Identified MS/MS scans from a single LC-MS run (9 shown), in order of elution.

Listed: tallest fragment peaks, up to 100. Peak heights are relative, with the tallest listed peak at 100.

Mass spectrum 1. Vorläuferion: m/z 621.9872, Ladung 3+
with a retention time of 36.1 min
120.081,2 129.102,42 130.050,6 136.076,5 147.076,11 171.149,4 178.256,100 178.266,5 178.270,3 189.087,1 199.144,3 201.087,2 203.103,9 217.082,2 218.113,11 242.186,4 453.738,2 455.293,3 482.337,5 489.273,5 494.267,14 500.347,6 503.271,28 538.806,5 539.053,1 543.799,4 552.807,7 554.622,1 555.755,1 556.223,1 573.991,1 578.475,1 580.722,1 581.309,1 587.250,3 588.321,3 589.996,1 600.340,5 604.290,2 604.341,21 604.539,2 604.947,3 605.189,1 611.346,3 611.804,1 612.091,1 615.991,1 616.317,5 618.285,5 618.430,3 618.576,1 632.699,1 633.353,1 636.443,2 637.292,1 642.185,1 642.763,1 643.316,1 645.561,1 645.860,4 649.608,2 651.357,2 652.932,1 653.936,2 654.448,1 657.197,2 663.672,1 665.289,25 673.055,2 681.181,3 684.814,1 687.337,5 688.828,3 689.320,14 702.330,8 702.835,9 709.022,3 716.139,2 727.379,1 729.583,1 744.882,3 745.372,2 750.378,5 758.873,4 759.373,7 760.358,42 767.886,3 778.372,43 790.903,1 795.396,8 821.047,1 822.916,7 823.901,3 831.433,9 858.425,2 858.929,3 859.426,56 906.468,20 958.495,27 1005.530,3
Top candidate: RESYELKVVAADRGSPS
Estimated confidence: probable, 90%
Could also be: n/a
Share of listed intensity explained: 50%
Peak identities: 136.076 (imm Y), 171.149 (int. VV-CO), 189.087 (int. ES-CO), 199.144 (int. VV), 203.103 (y2+), 217.082 (int. ES), 242.186 (int. LK), 453.738 (b7++), 494.267 (b8-H2O++), 503.271 (b8++), 543.799 (y11++), 552.807 (b9++), 588.321 (b10++), 600.340 (y12++), 615.991 (parent-H2O+++), 616.317 (parent-NH3+++), 618.285 (y6+), 637.292 (a5+), 665.289 (b5+), 689.320 (y7+), 750.378 (a6+), 760.358 (y8+), 778.372 (b6+), 822.916 (b15-NH3++), 831.433 (b15++), 859.426 (y9+), 906.468 (b7+), 958.495 (y10+), 1005.530 (b8+)

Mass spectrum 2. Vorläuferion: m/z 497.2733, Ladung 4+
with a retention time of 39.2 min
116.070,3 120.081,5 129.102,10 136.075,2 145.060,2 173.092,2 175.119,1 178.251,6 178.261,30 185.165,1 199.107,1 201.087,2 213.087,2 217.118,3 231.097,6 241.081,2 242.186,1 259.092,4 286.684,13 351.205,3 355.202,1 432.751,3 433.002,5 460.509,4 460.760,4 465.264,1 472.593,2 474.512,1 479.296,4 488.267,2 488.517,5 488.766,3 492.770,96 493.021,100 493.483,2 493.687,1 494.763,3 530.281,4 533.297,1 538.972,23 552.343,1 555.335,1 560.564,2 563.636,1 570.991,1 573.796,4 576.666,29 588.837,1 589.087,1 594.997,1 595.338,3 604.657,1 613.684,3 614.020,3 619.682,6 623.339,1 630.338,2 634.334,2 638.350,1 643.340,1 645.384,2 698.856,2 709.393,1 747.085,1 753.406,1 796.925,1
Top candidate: EELKARISASAEELRQR
Estimated confidence: secure, 99%
Could also be: n/a
Share of listed intensity explained: 73%
Peak identities: 173.092 (int. AE-CO), 175.119 (y1+), 201.087 (int. AE), 231.097 (a2+), 241.081 (b2-H2O+), 242.186 (int. LK), 259.092 (b2+), 286.684 (y4++), 351.205 (y5++), 355.202 (b6-H2O++), 432.751 (y15++++), 433.002 (y15++++ 13C), 472.593 (y12+++), 492.770 (parent-H2O++++), 493.021 (parent-NH3++++), 494.763 (y8++), 530.281 (y9++), 538.972 (y14+++), 555.335 (y4-NH3+), 573.796 (y10++), 576.666 (y15+++), 604.657 (b16+++), 619.682 (y16+++), 630.338 (y11++), 634.334 (b12-H2O++), 643.340 (b12++), 698.856 (b13-H2O++), 709.393 (b6-H2O+)

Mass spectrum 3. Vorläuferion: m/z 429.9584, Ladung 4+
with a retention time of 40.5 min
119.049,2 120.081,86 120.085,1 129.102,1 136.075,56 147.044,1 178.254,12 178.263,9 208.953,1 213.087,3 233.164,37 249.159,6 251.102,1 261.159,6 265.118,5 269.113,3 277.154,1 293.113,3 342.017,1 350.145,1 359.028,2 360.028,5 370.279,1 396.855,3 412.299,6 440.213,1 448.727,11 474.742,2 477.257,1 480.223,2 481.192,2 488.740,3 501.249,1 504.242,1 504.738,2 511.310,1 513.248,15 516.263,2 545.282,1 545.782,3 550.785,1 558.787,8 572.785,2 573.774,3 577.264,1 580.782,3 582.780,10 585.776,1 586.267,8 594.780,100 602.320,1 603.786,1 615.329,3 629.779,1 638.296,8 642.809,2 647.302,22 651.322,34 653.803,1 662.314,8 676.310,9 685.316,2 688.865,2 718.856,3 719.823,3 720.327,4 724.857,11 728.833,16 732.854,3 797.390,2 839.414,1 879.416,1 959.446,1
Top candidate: FLYEYARRHPDYS
Estimated confidence: secure, 99%
Could also be: n/a
Share of listed intensity explained: 50%
Peak identities: 120.081 (imm F), 136.075 (imm Y), 213.087 (int. PD), 233.164 (a2+), 249.159 (int. LY-CO), 251.102 (y2-H2O+), 261.159 (b2+), 265.118 (int. YE-CO), 269.113 (y2+), 277.154 (int. LY), 293.113 (int. YE), 350.145 (int. HPD), 481.192 (y4+), 501.249 (y8++), 573.774 (y9-H2O++), 582.780 (y9++), 638.296 (y10-H2O++), 647.302 (y10++), 719.823 (y11-H2O++), 720.327 (y11-NH3++), 724.857 (b11++), 728.833 (y11++), 797.390 (b12-H2O++)

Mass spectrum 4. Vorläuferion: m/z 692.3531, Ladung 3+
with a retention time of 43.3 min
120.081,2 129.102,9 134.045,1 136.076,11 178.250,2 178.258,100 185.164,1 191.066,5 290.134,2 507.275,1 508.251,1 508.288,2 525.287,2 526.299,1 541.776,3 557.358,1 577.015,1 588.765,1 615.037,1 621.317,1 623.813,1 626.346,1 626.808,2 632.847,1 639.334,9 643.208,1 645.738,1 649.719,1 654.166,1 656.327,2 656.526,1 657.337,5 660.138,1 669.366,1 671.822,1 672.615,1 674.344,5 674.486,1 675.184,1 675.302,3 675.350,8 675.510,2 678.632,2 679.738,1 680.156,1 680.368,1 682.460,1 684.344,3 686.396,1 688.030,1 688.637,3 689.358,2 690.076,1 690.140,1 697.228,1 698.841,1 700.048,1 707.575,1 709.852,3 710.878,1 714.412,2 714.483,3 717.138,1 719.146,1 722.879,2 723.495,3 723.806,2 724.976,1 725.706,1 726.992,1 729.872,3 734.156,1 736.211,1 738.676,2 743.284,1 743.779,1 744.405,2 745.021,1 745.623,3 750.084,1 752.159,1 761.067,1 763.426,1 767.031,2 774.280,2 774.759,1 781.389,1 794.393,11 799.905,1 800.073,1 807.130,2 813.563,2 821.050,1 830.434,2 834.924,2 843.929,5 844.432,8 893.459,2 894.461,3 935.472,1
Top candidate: VIRNGEKM(+15.99)SINAEEVVVGD
Estimated confidence: probable, 90%
Could also be: n/a
Share of listed intensity explained: 14%
Peak identities: 134.045 (y1+), 185.164 (a2+), 191.066 (y2+), 290.134 (y3+), 621.317 (b11-NH3++), 669.366 (b6+), 729.872 (b13++), 794.393 (b14++), 834.924 (b15-H2O++), 843.929 (b15++), 844.432 (b15++ 13C), 893.459 (b16++)

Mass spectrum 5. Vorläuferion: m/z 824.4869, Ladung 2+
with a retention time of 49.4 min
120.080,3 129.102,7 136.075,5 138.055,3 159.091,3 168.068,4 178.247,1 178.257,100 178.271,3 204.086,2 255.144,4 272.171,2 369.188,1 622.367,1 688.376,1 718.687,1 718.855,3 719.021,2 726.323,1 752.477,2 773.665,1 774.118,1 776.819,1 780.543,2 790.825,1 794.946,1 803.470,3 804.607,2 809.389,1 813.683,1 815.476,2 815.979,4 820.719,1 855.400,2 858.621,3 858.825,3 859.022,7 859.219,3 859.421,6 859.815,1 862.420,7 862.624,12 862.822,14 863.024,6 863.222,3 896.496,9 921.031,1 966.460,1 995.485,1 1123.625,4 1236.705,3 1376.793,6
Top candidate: IAARLNIPVSQVNPR
Estimated confidence: probable, 90%
Could also be: n/a
Share of listed intensity explained: 15%
Peak identities: 255.144 (y2-NH3+), 272.171 (y2+), 369.188 (y3-NH3+), 622.367 (b6-NH3+), 752.477 (b7+), 815.476 (parent-H2O++), 815.979 (parent-NH3++), 896.496 (y8+), 1123.625 (y10+), 1236.705 (y11+), 1376.793 (b13+)

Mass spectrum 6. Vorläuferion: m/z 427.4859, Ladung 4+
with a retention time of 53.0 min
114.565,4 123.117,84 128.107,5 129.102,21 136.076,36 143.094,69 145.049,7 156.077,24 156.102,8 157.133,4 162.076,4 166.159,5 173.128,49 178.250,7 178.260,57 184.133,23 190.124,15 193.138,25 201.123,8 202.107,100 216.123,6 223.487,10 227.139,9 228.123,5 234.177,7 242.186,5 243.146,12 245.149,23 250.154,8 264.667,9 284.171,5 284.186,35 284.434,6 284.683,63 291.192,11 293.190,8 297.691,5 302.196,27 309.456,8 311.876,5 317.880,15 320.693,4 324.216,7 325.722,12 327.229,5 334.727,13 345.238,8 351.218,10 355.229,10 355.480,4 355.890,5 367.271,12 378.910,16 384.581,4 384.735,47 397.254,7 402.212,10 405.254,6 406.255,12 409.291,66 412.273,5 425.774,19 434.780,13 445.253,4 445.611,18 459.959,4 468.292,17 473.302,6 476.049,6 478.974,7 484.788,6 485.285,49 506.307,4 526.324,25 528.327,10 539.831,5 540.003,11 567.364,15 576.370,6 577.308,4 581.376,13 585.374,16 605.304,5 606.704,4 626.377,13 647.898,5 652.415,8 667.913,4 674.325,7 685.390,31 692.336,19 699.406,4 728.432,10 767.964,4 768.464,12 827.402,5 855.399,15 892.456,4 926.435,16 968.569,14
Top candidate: TVDARVYSYALALKH
Estimated confidence: probable, 90%
Could also be: n/a
Share of listed intensity explained: 12%
Peak identities: 136.076 (imm Y), 156.077 (y1+), 173.128 (a2+), 201.123 (b2+), 284.171 (y2+), 291.192 (y5++), 397.254 (y3+), 468.292 (y4+), 581.376 (y5+), 652.415 (y6+), 892.456 (b8+)

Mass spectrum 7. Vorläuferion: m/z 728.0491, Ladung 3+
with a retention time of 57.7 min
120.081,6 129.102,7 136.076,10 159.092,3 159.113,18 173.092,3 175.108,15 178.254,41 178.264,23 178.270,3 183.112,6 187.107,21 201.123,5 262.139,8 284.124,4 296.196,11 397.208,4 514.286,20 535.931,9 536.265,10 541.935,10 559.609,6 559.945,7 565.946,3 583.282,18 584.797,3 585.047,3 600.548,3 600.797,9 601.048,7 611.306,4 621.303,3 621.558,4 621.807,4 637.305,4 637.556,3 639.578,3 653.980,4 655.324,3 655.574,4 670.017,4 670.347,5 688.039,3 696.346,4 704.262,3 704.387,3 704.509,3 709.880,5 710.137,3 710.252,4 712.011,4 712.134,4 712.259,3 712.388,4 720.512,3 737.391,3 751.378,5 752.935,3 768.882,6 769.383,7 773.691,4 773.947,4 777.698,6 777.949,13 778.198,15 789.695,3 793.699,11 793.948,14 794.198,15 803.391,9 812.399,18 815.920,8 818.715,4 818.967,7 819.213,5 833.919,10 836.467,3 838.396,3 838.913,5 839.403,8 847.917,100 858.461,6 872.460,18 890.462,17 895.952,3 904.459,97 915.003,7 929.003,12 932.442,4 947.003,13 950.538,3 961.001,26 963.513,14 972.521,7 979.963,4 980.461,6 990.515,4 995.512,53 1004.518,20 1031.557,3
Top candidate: VPDRDPASPLRM(+15.99)ANSALISVG
Estimated confidence: probable, 90%
Could also be: n/a
Share of listed intensity explained: 41%
Peak identities: 175.108 (y2+), 262.139 (y3+), 284.124 (int. DPA), 583.282 (b5+), 751.378 (b7+), 768.882 (b14++), 769.383 (b14++ 13C), 803.391 (b15-H2O++), 812.399 (b15++), 838.913 (b16-H2O++), 839.403 (b16-NH3++), 847.917 (b16++), 895.952 (b17-NH3++), 904.459 (b17++), 961.001 (b18++), 995.512 (b19-H2O++), 1004.518 (b19++)

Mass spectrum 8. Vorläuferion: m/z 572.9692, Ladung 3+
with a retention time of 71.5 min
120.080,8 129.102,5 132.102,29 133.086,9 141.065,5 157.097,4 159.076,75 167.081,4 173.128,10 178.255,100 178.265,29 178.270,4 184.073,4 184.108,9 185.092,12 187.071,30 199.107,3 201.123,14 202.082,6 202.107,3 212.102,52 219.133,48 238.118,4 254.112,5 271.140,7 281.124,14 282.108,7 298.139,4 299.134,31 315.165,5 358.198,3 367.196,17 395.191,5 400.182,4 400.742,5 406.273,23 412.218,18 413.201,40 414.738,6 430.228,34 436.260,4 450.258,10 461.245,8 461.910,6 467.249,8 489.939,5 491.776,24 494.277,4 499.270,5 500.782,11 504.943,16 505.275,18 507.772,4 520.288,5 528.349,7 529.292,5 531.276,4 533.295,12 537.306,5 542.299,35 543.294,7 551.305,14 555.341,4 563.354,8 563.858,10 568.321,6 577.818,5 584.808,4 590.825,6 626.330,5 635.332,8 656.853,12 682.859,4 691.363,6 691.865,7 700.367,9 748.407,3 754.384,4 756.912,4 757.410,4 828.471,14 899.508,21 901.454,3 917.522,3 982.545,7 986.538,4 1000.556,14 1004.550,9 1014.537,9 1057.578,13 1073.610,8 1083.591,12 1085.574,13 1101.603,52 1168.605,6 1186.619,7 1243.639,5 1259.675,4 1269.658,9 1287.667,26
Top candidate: DAPSNLRFLATTPNSL
Estimated confidence: secure, 99%
Could also be: n/a
Share of listed intensity explained: 44%
Peak identities: 120.080 (imm F), 132.102 (y1+), 159.076 (a2+), 187.071 (b2+), 201.123 (y2-H2O+), 219.133 (y2+), 281.124 (int. PSN-H2O), 299.134 (int. PSN), 315.165 (y3-H2O+), 400.182 (int. TPNS), 412.218 (y4-H2O+), 413.201 (y4-NH3+), 430.228 (y4+), 507.772 (b9++), 531.276 (y5+), 543.294 (b10++), 551.305 (y10-H2O++), 568.321 (int. PSNLR), 584.808 (b11-H2O++), 635.332 (b12-H2O++), 754.384 (b7+), 756.912 (y14-H2O++), 757.410 (y14-H2O++ 13C), 901.454 (b8+), 986.538 (a9+), 1014.537 (b9+), 1057.578 (a10+), 1085.574 (b10+), 1101.603 (y10-H2O+), 1168.605 (b11-H2O+), 1186.619 (b11+), 1259.675 (a12+), 1269.658 (b12-H2O+), 1287.667 (b12+)

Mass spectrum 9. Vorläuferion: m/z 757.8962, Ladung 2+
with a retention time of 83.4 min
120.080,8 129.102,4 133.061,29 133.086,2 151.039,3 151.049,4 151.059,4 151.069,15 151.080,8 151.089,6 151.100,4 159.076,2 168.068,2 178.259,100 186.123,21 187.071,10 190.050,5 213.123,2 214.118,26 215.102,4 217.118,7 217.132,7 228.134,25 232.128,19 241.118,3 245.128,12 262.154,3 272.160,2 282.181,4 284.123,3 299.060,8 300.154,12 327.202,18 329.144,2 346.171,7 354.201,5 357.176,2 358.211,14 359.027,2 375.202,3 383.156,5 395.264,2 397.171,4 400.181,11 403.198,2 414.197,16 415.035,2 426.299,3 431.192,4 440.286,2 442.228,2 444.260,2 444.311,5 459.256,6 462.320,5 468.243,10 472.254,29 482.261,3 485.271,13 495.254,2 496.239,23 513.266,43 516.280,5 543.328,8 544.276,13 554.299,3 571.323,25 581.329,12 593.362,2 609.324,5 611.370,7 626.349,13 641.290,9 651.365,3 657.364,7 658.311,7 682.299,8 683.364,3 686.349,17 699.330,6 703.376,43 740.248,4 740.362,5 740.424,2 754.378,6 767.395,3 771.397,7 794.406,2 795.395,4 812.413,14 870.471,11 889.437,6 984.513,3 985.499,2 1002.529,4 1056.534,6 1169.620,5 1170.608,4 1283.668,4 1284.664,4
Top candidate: GEINVIGEPFLNVN
Estimated confidence: secure, 99%
Could also be: n/a
Share of listed intensity explained: 51%
Peak identities: 120.080 (imm F), 133.061 (y1+), 159.076 (a2+), 187.071 (b2+), 214.118 (y2-H2O+), 215.102 (y2-NH3+), 232.128 (y2+), 272.160 (a3+), 284.123 (int. GEP), 300.154 (b3+), 327.202 (int. INV), 329.144 (y3-NH3+), 346.171 (y3+), 357.176 (int. EIN), 358.211 (int. PFL), 375.202 (int. FLN), 397.171 (b4-NH3+), 414.197 (b4+), 431.192 (int. GEPF), 440.286 (int. INVI), 442.228 (y4-NH3+), 459.256 (y4+), 472.254 (int. PFLN), 485.271 (a5+), 495.254 (b5-H2O+), 496.239 (b5-NH3+), 513.266 (b5+), 571.323 (int. PFLNV), 609.324 (b6-NH3+), 626.349 (b6+), 683.364 (b7+), 686.349 (y6-NH3+), 703.376 (y6+), 794.406 (b8-H2O+), 812.413 (b8+), 889.437 (y8+), 984.513 (y9-H2O+), 985.499 (y9-NH3+), 1002.529 (y9+), 1056.534 (b10+), 1169.620 (b11+), 1283.668 (b12+), 1284.664 (b12+ 13C)

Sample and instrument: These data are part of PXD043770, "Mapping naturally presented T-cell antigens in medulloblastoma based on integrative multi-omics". The biological material was derived from Homo sapiens. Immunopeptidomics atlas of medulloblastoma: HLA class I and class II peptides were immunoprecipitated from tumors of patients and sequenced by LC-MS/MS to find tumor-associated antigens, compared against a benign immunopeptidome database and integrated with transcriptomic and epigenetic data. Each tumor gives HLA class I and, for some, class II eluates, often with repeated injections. Conditions of this sample: material: brain tumor tissue; clinical group: medulloblastoma; extract: HLA class II immunoprecipitation (Tü39 and L243). Keep in mind that nobody digested this sample with a protease before measuring it. Note that the data were acquired on Orbitrap Fusion Lumos with HCD fragmentation.